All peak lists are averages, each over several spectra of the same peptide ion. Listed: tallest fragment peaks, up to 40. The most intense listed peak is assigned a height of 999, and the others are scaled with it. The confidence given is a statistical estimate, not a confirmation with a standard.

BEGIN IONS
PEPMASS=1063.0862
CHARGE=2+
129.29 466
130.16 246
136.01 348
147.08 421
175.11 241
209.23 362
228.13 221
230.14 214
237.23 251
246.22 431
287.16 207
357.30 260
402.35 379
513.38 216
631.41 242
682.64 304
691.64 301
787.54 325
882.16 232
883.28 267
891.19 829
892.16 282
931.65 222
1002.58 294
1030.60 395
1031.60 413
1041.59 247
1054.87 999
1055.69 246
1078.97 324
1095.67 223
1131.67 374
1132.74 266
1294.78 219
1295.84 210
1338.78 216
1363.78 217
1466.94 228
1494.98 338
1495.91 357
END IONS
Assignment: RAELFGISGVTYSLTQGVVK [99%]
Modified residues: none
Calculated mass: 2124.1579 Da
Explained intensity: 64%
Bonds covered: 13 of 19
Order not fixed by the main ion series: R1-A2, L4-I7, S8-G9, T15-Q16
Marked peaks:
129.29 a1 or y1-H2O
136.01 imm Y
147.08 y1
228.13 b2
246.22 y2
357.30 b3
402.35 y4
513.38 y5-NH3
631.41 y6
691.64 b13²⁺
787.54 b7
882.16 b17-H2O²⁺
891.19 b17²⁺
931.65 b9
1002.58 a10
1030.60 b10
1095.67 y10
1131.67 b11
1132.74 b11 iso1
1294.78 b12
1295.84 b12 iso1
1338.78 y13
1363.78 b13-H2O
1466.94 a14
1494.98 b14
1495.91 b14 iso1

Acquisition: Organism: Zea mays. Precursors were fragmented using HCD. Fragments were measured at unit resolution, so match them within 0.5 m/z.